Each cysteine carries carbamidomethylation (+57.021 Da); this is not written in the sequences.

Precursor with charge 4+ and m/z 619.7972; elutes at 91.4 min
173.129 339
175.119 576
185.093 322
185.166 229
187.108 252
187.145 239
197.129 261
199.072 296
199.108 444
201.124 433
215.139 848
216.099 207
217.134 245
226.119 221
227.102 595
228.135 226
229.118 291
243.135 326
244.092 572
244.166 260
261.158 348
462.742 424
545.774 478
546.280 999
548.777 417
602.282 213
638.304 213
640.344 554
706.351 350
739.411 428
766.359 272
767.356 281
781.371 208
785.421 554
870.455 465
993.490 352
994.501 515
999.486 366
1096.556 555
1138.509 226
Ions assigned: 215.139 [a_2], 216.099 [int(GAS)], 243.135 [b_2], 548.777 [y_9²⁺], 640.344 [y_5], 739.411 [y_6], 781.371 [b_7], 870.455 [y_7], 999.486 [y_8], 1096.556 [y_9]
Proposed peptide: IEGASHWVQQDEPEMVNEHIK - probable
Molecular formula: C107H162N30O36S
Bond coverage: 7 of 20

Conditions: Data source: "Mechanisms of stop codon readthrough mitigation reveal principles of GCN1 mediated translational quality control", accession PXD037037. Species in the dataset: Caenorhabditis elegans and Homo sapiens. Peptides were generated by digestion with trypsin. The peptide ions were fragmented by HCD; the mass spectrometer was Q Exactive HF.